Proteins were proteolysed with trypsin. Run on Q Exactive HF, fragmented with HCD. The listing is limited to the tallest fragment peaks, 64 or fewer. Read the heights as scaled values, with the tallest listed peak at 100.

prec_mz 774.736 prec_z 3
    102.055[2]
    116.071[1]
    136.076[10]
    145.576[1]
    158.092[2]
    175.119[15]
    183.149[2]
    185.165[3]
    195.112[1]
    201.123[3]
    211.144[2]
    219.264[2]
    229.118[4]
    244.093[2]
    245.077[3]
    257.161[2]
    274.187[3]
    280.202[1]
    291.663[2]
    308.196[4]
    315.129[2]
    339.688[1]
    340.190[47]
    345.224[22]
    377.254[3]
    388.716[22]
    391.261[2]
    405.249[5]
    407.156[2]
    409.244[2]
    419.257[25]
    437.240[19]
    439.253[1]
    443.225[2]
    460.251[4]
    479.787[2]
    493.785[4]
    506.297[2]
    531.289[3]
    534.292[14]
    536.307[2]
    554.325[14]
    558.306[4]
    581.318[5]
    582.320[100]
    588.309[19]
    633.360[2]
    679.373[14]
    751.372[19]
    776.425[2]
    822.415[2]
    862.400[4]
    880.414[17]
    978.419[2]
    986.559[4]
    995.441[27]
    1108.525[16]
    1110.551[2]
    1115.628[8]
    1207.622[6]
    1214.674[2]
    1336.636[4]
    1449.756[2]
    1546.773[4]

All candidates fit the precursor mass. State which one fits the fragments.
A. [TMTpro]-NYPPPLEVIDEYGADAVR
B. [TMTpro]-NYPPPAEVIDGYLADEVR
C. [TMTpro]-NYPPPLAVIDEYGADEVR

Which one? A, [TMTpro]-NYPPPLEVIDEYGADAVR.

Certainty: very high, 99%
Labelled peaks:
175.119 y1+
274.187 y2+
345.224 y3+
460.251 y4+
531.289 y5+
588.309 y6+
751.372 y7+
880.414 y8+
995.441 y9+
1108.525 y10+
1336.636 y12+
1546.773 y14+
822.415 y15++
419.257 b1+
582.320 b2+
679.373 b3+
776.425 b4+
986.559 b6+
1214.674 b8+
158.092 y1-NH3+
257.161 y2-NH3+
443.225 y4-NH3+
862.400 y8-H2O+
978.419 y9-NH3+
391.261 a1+
554.325 a2+
183.149 int. PL-CO
195.112 int. PP
201.123 int. EV-CO
211.144 int. PL
229.118 int. EV
244.093 int. GAD
245.077 int. DE
308.196 int. PPL
315.129 int. GADA
405.249 int. PPPL
407.156 int. YGAD
437.240 int. PPLE
439.253 int. PLEV
534.292 int. PPPLE
536.307 int. PPLEV
633.360 int. PPPLEV
102.055 imm E
136.076 imm Y